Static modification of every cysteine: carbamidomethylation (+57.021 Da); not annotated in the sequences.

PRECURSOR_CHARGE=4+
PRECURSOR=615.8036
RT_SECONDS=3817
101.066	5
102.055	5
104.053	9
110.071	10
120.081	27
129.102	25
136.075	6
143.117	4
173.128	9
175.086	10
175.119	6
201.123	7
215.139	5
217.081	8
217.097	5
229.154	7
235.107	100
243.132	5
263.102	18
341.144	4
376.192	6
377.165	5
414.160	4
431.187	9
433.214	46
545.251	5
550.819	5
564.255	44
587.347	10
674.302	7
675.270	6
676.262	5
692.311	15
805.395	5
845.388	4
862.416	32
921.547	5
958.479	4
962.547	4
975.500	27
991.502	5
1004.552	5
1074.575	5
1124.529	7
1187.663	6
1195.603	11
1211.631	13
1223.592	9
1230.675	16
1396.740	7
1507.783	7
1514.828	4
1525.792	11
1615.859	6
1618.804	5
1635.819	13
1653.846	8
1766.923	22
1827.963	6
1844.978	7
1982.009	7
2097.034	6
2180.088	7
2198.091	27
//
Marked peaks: 102.06 [immonium E] | 104.05 [immonium M] | 110.07 [immonium H] | 120.08 [immonium F] | 175.12 [y1] | 217.08 [int(TD)] | 235.11 [a2] | 263.10 [b2] | 376.19 [y3] | 433.21 [y4] | 564.26 [y5] | 674.30 [y6-H2O] | 676.26 [b6-H2O] | 692.31 [y6] | 805.40 [y7] | 845.39 [y8-NH3] | 862.42 [y8] | 958.48 [y9-NH3] | 975.50 [y9] | 991.50 [y18^2+] | 1074.58 [y10] | 1211.63 [y11] | 1396.74 [y13] | 1507.78 [y14-H2O] | 1525.79 [y14] | 1635.82 [y15-H2O] | 1653.85 [y15] | 1766.92 [y16] | 1982.01 [y18] | 2097.03 [y19] | 2180.09 [y20-H2O] | 2198.09 [y20]
First choice: DFTDSQLQEGKHVIGLQMGSNR [99%]
Mods: none
Chemical formula: C103H166N32O36S
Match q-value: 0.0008
Source protein: Transgelin (Tagln, P37804)
Location: 162-183
Species: Mus musculus
Precursor neutral mass: 2459.185 Da
Order not fixed by the main ion series: D1-F2, S5-Q6, G10-K11, S20-N21

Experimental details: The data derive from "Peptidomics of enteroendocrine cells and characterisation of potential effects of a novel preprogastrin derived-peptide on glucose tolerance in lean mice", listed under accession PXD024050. The material is from Mus musculus. Digestion protocol: none (no protease). Run on Q Exactive.